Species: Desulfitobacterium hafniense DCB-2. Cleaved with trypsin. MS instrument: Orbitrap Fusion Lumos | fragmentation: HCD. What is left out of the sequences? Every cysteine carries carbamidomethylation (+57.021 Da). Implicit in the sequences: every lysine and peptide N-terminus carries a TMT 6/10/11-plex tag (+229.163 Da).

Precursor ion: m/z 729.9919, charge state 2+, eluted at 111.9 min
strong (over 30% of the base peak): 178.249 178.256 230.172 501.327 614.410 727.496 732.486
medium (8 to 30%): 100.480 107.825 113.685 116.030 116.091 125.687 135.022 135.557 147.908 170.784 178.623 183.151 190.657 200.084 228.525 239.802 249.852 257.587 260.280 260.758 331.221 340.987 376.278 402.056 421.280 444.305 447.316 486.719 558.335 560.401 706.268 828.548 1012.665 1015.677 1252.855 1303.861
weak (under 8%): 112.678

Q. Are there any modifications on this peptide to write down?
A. Modifications to report: none.

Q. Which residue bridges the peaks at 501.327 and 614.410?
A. With a residue mass of 113.084, leucine or isoleucine (L/I) matches the gap of 113.083.

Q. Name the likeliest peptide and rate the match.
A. TLGLITALAK, probability 0.99

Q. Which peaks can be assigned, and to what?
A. 376.278 = y1+, 447.316 = y2+, 560.401 = y3+, 732.486 = y5+, 1015.677 = y8+, 331.221 = b1+, 444.305 = b2+, 501.327 = b3+, 614.410 = b4+, 727.496 = b5+, 828.548 = b6+, 1012.665 = b8+, 230.172 = tag ion

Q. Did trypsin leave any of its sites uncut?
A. Missed sites: 0.

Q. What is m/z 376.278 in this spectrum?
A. m/z 376.278 corresponds to y1+, i.e. the last residue (K), charge 1+.